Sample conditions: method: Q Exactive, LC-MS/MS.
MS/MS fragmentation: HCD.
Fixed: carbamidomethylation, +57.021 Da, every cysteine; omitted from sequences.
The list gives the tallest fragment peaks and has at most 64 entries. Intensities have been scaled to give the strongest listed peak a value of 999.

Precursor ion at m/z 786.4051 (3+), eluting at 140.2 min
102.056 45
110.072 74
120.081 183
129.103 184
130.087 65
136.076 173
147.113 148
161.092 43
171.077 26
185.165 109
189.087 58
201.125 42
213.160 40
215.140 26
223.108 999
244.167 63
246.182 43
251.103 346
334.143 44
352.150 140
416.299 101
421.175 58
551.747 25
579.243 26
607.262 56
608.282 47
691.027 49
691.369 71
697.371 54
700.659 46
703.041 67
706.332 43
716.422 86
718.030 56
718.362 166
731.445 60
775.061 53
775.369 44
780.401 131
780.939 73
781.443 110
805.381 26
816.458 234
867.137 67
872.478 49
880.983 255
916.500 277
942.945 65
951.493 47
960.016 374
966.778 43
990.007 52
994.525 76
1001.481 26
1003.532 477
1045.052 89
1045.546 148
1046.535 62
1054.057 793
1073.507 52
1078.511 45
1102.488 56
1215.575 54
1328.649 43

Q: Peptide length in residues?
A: Peptide length = 22 residues.

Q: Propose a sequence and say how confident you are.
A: SYTSSAEAEASRLTATSIDRLK (confidence 99%)

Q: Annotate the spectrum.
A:
102.056	imm(E)
129.103	y(1)-H2O
130.087	y(1)-NH3
136.076	imm(Y)
147.113	y(1)
161.092	internal TS-CO
171.077	internal TS-H2O
189.087	internal TS
201.125	internal SI
215.140	internal LT
223.108	a(2)
251.103	b(2)
334.143	b(3)-H2O
352.150	b(3)
416.299	y(3)
421.175	b(4)-H2O
579.243	b(6)-H2O
703.041	y(20)+++
716.422	y(13)++
731.445	y(6)
780.401	parent-H2O+++
780.939	y(14)++
781.443	y(14)++ M+1
816.458	y(15)++
880.983	y(16)++
916.500	y(17)++
951.493	y(18)-NH3++
960.016	y(18)++
994.525	y(19)-H2O++
1003.532	y(19)++
1045.052	y(20)-H2O++
1045.546	y(20)-NH3++
1054.057	y(20)++